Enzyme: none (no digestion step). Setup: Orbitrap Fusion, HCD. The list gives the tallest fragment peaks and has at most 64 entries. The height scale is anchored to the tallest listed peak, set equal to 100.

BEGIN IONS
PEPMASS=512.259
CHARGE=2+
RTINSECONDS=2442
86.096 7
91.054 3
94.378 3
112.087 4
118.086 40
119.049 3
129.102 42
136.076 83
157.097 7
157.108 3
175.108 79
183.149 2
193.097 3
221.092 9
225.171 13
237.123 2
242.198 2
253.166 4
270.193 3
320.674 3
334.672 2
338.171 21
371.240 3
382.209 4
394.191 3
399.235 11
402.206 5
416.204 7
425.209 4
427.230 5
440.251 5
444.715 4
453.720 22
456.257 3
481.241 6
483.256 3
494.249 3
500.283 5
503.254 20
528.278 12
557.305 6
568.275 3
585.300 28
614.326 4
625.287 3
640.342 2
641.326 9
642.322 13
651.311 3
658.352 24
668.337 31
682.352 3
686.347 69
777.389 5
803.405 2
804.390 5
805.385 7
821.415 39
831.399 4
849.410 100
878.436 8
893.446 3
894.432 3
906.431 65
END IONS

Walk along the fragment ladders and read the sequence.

For the precursor at m/z 512.259 in charge state 2+, the neutral mass is 1022.503 Da.

Stepping through the y ions from the C-terminus, beginning from water plus a proton (19.018):
y1 118.086: +99.068 = V
y2 175.108: +57.022 = G
y3 338.171: +163.063 = Y
y? 625.287: +287.116 = perhaps T + W (order unknown)
What is left from the last y ion to MH+: 398.22 = residues left unassigned

The b-ion series, read from the N-terminus, with a start of 1.007 (one proton):
b2 270.193: +269.186 = perhaps L/I + R (order unknown)
b3 399.235: +129.042 = E
b4 528.278: +129.043 = E
b5 585.300: +57.022 = G
b6 686.347: +101.047 = T
b7 849.410: +163.063 = Y
b8 906.431: +57.021 = G
From: last b ion; to: whole peptide (MH+ - H2O); difference: 99.07 = V

Putting the steps together: <269.186>EEGTYGV. This is not a full sequence.

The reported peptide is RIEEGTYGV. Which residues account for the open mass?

- RI: calculated 269.185, observed 269.186
Calculated mass 1022.503 Da; observed 1022.503 Da.

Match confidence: 99%
Fragment assignments: 849.410 (b(7)) | 136.076 (imm. Y) | 175.108 (y(2)) | 686.347 (b(6)) | 906.431 (b(8)) | 118.086 (y(1)) | 821.415 (a(7)) | 668.337 (b(6)-H2O) | 585.300 (b(5)) | 658.352 (a(6)) | 453.720 (b(8)(2+)) | 338.171 (y(3)) | 503.254 (precursor-H2O(2+)) | 528.278 (b(4)) | 399.235 (b(3)) | 221.092 (internal YG) | 878.436 (a(8)) | 157.097 (y(2)-H2O) | 416.204 (b(7)-H2O(2+)) | 86.096 (imm. L/I) | 557.305 (a(5)) | 500.283 (a(4)) | 444.715 (b(8)-H2O(2+)) | 253.166 (b(2)-NH3) | 831.399 (b(7)-H2O) | 425.209 (b(7)(2+)) | 382.209 (b(3)-NH3) | 112.087 (imm. R-NH3) | 270.193 (b(2)) | 625.287 (y(6)) | 371.240 (a(3)) | 568.275 (b(5)-NH3) | 193.097 (internal YG-CO) | 242.198 (a(2)) | 334.672 (b(6)-H2O(2+))